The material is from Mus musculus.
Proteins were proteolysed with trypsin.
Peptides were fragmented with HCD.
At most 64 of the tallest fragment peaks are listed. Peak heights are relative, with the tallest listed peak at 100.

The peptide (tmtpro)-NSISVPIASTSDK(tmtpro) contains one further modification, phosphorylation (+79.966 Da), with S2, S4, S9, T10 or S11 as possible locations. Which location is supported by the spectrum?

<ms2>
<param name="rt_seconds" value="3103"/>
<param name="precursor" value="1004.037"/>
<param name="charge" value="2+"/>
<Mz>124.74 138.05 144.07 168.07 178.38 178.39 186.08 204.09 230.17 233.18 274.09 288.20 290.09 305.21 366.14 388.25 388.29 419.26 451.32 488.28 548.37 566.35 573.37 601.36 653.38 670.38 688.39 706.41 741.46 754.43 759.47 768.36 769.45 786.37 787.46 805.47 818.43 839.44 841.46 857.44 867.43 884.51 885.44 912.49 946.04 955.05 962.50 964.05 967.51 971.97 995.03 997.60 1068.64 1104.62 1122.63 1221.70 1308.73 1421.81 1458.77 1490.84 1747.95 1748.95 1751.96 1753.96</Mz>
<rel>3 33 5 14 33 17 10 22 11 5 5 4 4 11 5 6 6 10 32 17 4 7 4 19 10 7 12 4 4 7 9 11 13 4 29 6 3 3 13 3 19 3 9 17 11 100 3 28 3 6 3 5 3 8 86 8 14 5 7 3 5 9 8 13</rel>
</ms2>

The evidence from y10 at 1308.73 and y11 at 1421.81 fits S2 and not S4. The ions y6 at 912.49, y8 at 1122.63 and y10 at 1308.73 fit S2 and not S9. When tested against y6 at 912.49, y8 at 1122.63 and y10 at 1308.73, the placement at S2 holds and the placement at T10 does not. The position is S2, as in (tmtpro)-NS(ph)ISVPIASTSDK(tmtpro).

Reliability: very strong, 99%
Peak annotations:
precursor-H3PO4++ 955.05
y8 1122.63
y1 451.32
b5-H3PO4 787.46
b3-H3PO4 601.36
b5-H2O 867.43
b2-H3PO4 488.28
y6 912.49
y10 1308.73
y5 841.46
b4-H3PO4 688.39
b4-H2O 768.36
intact tag 305.21
b1 419.26
y3 653.38
b5 885.44
y9 1221.70
y8-H2O 1104.62
y2 566.35
b12-H3PO4 1458.77
y4 754.43
y11 1421.81
b7-H3PO4 997.60
b4 786.37
y12-H3PO4 1490.84
b8-H3PO4 1068.64
a5 857.44
precursor-H2O++ 995.03
b6-H3PO4 884.51